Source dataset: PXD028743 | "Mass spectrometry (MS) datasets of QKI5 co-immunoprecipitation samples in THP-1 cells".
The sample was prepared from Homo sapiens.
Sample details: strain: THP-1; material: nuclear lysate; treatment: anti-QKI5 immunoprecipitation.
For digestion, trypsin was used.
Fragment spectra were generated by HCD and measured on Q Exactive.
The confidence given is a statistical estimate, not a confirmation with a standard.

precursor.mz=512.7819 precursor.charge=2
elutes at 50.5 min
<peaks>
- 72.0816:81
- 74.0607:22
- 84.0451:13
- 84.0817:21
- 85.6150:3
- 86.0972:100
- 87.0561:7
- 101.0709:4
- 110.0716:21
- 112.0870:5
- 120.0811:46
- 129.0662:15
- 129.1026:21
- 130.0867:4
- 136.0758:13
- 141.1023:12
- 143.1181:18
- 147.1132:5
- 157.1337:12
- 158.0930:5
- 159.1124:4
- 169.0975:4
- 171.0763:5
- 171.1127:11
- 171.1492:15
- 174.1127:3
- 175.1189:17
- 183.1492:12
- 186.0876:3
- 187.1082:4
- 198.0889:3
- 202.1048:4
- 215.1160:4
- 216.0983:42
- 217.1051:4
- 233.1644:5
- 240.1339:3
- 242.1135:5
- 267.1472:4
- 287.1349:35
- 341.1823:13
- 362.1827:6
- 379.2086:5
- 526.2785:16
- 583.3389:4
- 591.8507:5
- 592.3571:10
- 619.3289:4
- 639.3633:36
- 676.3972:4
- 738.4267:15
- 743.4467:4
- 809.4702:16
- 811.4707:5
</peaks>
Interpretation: TNAVLFFGR (prob. 0.99)
Elemental formula: C48H73N13O12
Precursor error: -0.9 ppm
Explained intensity: 65%
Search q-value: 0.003
From protein: Ovalbumin (SERPINB14, P01012)
Observed mass: 1023.549 Da
Cleavage: one end was not made by the enzyme
Order taken from the database: T1-N2, F7-G8
Ion assignments: y1 175.1189; y3 379.2086; y4 526.2785; y5 639.3633; y6 738.4267; y7 809.4702; b2 216.0983; b3 287.1349; y1-NH3 158.0930; y2-NH3 215.1160; y3-NH3 362.1827; b2-H2O 198.0889; a1 74.0607; int. AV-CO 143.1181; int. AV 171.1127; int. NA 186.0876; V immonium 72.0816; L/I immonium 86.0972; N immonium 87.0561; R-NH3 immonium 112.0870; F immonium 120.0811